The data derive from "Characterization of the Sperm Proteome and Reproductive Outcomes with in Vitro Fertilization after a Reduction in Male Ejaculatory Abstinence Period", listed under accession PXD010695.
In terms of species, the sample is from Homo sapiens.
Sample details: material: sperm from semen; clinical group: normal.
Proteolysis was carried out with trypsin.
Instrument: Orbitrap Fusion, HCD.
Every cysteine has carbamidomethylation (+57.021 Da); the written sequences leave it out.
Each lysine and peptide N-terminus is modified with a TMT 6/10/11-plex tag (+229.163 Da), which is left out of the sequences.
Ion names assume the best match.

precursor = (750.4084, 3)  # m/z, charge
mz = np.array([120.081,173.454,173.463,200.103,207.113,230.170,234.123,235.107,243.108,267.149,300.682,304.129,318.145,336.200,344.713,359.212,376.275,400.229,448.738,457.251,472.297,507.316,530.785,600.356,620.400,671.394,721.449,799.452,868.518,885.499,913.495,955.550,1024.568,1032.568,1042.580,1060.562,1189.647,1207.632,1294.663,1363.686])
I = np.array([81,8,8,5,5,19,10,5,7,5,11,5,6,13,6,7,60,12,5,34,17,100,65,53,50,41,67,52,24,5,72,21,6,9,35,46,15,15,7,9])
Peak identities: {"y1 +K": 376.275, "y2 +M": 507.316, "y3 +L": 620.400, "y4 +T": 721.449, "y5 +F": 868.518, "y6 +S": 955.550, "y7 +S": 1042.580, "y8 +F": 1189.647, "b1 +E": 359.212, "b2 +I": 472.297, "b3 +Q": 600.356, "b4 +A": 671.394, "b5 +Q": 799.452, "b6 +N": 913.495, "b7 +F": 1060.562, "b8 +F": 1207.632, "b9 +S": 1294.663, "y7-H2O": 1024.568, "b10-H2O": 1363.686, "a6": 885.499, "a7": 1032.568, "internal QA": 200.103, "internal FS-CO": 207.113, "internal FS": 235.107, "internal QN": 243.108, "immonium F": 120.081, "cleaved tag": 230.170}
Sequences that fit:
1) EIQAQNFFSSFTLMK: very high
Mods: only the fixed ones
Elemental formula: C98[13C]8H163N21[15N]2O28S
Monoisotopic mass: 2248.1968 Da
Explained intensity: 82%
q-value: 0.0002
Protein: N-acetyl-D-glucosamine kinase (NAGK, Q9UJ70)
Position in protein: 292-306
Precursor neutral mass: 2248.203 Da